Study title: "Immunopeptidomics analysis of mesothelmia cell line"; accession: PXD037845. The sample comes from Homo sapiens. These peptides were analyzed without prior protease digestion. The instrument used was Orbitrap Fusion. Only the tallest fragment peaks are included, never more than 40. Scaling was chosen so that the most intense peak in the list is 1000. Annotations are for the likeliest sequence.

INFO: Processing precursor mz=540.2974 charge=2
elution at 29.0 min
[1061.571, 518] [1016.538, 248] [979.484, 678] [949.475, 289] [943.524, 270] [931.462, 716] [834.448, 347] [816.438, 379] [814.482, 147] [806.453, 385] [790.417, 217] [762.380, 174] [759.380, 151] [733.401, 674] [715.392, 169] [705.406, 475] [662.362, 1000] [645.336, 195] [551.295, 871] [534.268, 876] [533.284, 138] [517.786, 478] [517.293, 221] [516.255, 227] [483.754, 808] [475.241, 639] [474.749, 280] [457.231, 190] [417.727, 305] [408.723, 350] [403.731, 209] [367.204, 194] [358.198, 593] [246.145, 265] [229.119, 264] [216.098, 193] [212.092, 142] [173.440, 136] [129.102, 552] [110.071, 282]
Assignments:
216.098 int(TN)
229.119 y2-17
246.145 y2
358.198 b6-18^2
367.204 b6^2
408.723 b7-18^2
417.727 b7^2
474.749 b8^2
516.255 b4-18
534.268 b4
645.336 b5-17
662.362 b5
705.406 a6
715.392 b6-18
733.401 b6
806.453 a7
816.438 b7-18
834.448 b7
931.462 b8-17
Proposed peptide: REFTKATNI (confidence 0.99)
Modified residues: none | Theoretical neutral mass: 1078.5771 Da | Intensity explained: 52% | Bond coverage: 5 of 8 | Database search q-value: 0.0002 | Source protein: Laminin subunit alpha-3 (LAMA3, Q16787) | Location: 250-258 | Species: Homo sapiens